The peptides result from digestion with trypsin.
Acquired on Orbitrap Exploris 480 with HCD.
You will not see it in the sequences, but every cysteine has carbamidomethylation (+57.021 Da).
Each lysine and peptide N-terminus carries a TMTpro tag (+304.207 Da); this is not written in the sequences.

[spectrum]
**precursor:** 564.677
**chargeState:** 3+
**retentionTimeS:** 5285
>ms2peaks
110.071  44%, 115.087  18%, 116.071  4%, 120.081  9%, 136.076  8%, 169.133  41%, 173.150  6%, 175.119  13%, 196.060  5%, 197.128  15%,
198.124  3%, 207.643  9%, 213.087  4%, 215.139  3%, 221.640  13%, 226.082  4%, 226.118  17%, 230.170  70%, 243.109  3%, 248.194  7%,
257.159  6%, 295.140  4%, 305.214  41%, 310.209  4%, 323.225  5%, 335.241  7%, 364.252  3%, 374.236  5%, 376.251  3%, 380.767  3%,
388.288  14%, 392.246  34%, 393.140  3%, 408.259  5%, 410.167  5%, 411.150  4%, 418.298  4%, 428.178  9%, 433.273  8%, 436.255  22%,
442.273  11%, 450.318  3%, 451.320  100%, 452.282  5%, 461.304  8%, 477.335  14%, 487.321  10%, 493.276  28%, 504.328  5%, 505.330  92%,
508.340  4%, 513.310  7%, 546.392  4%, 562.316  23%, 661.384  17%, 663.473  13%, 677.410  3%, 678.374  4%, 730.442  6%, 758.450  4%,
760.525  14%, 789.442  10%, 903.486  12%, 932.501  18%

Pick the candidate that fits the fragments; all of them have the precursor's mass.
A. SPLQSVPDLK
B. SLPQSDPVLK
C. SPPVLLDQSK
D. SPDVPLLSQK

The answer is B, SLPQSDPVLK.

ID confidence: 99%
Assignments:
451.320,y1
663.473,y3
760.525,y4
380.767,y4^2
392.246,b1
505.330,b2
730.442,b4
932.501,b6
546.392,y2-H2O
487.321,b2-H2O
364.252,a1
477.335,a2
428.178,internal-PQSD
305.214,whole tag